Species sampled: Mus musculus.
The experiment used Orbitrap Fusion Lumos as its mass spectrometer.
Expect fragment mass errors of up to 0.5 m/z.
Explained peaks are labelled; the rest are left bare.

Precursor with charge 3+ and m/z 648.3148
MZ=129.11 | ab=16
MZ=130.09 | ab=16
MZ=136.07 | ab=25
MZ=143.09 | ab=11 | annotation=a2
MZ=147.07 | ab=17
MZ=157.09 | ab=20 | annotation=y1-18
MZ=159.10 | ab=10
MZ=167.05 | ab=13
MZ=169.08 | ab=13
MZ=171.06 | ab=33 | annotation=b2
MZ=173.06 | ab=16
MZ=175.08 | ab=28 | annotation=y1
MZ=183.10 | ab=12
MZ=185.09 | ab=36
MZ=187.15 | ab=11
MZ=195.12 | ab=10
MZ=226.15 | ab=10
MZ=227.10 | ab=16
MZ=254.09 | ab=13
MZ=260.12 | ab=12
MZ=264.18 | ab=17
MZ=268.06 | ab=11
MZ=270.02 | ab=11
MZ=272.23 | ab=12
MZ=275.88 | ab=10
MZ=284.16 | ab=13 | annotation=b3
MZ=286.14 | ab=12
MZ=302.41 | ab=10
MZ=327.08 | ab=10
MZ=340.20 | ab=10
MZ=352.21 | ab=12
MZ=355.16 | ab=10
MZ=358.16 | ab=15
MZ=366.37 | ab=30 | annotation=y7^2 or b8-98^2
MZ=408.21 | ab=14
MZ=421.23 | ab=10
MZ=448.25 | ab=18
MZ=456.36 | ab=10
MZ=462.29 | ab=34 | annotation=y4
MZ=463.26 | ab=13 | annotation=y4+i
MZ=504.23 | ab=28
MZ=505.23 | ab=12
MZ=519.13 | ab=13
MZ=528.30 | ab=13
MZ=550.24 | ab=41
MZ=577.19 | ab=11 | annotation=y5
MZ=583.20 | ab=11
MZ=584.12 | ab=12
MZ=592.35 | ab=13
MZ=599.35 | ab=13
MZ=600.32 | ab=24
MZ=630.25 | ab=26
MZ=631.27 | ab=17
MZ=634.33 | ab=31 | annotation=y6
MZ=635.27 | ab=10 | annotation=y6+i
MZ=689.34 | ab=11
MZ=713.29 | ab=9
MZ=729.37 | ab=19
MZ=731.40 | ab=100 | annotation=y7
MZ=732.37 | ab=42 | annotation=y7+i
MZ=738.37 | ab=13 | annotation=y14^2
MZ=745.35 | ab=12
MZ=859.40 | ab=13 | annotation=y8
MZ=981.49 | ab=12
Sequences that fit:
  VALPSPPS(+79.97)PSAQPGDSSLR (confidence 0.75)
  VALPSPPSPS(+79.97)AQPGDSSLR (confidence 0.20)